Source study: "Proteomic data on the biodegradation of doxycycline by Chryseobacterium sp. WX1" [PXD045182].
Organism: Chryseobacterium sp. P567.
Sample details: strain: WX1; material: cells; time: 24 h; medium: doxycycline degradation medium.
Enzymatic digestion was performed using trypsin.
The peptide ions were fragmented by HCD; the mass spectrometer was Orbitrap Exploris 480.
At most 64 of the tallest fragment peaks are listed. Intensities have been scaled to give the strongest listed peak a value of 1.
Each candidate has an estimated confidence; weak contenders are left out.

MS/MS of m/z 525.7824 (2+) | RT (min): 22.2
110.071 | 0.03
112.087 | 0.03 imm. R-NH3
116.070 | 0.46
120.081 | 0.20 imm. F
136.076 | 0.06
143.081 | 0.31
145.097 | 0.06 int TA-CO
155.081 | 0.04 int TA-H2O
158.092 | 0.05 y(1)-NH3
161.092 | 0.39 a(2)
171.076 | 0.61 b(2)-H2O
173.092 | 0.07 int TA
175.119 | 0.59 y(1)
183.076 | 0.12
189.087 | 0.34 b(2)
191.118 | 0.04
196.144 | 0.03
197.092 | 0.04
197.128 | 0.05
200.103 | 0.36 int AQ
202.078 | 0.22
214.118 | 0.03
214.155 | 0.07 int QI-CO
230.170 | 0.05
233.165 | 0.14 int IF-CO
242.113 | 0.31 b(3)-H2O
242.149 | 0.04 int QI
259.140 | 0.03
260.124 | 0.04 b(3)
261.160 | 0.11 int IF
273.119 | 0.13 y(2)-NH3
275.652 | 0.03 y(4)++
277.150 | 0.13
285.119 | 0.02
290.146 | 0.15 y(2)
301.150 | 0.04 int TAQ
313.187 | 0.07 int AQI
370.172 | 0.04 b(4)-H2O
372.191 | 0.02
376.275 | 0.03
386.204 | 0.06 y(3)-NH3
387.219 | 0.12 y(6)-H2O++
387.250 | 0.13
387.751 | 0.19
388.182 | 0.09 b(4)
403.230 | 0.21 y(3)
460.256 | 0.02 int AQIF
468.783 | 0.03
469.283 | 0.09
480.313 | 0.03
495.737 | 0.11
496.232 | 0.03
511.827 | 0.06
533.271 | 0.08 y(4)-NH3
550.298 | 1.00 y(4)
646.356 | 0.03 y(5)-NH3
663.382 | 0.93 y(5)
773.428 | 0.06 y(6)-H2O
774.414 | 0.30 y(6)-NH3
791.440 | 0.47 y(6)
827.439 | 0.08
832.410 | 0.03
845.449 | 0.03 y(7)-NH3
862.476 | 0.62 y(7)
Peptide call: STAQIFIDR (high)
Modifications: none
Molecular formula: C46H75N13O15
Mass error: -0.3 ppm
Matched intensity: 76%
Bonds covered: 7 of 8
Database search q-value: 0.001
Source protein: Alpha-2-macroglobulin domain-containing protein (EU348_02905, A0A411DIF3)
Residues: 548-556
Neutral mass: 1049.550 Da
Residues whose order the peaks leave open: S1-T2